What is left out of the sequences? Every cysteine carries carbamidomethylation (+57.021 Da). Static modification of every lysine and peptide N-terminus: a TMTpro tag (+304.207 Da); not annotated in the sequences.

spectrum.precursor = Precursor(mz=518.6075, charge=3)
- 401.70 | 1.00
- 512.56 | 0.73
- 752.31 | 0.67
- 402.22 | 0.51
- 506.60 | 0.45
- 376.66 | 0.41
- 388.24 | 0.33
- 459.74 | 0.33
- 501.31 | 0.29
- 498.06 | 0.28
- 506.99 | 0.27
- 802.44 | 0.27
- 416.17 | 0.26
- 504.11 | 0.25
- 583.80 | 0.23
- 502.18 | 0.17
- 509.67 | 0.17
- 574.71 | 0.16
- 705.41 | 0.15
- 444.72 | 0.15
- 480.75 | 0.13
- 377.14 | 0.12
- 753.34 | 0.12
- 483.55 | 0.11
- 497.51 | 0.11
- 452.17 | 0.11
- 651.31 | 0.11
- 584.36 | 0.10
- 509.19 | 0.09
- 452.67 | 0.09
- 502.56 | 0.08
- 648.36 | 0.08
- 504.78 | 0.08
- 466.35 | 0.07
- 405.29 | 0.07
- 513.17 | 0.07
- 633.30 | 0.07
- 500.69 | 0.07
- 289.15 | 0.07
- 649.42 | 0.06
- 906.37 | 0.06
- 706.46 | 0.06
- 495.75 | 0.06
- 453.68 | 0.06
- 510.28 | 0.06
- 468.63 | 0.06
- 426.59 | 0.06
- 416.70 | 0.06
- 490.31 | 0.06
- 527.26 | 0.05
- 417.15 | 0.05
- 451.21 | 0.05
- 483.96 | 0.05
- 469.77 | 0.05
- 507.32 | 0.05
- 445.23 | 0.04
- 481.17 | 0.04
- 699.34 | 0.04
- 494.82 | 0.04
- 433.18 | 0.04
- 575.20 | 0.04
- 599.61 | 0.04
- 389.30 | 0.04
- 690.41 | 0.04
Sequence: CADTPGFIVNR
Match probability: 0.99
Mods: only the fixed ones
Chemical formula: C61[13C]7H109N17[15N]2O20S
Theoretical neutral mass: 1552.7993 Da
Share of listed intensity explained: 53%
Cleavages seen: 9 of 10
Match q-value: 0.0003
From protein: 3-hydroxyacyl-CoA dehydrogenase PaaC (KY5_4117, A0A291QCF9)
Protein positions: 185-195
Organism: Streptomyces formicae
Measured neutral mass: 1552.801 Da
Residues whose order the peaks leave open: C1-A2
Explained peaks: y(2) 289.15, b(4)^2 376.66, y(3) 388.24, y(3) 13C 389.30, y(7)^2 401.70, b(5)-H2O^2 416.17, b(6)-H2O^2 444.72, y(8)^2 452.17, y(4) 501.31, y(9)^2 509.67, p-H2O^3 512.56, b(7)^2 527.26, b(8)^2 583.80, y(5) 648.36, b(3) 651.31, b(10)^2 690.41, y(6) 705.41, y(6) 13C 706.46, b(4) 752.31, b(4) 13C 753.34, y(7) 802.44, b(6) 906.37

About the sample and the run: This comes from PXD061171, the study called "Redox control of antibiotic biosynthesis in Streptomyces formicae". Derived from Streptomyces formicae. The protease here was trypsin. Fragment spectra were generated by CID and measured on Orbitrap Eclipse. Expect fragment mass errors of up to 0.5 m/z.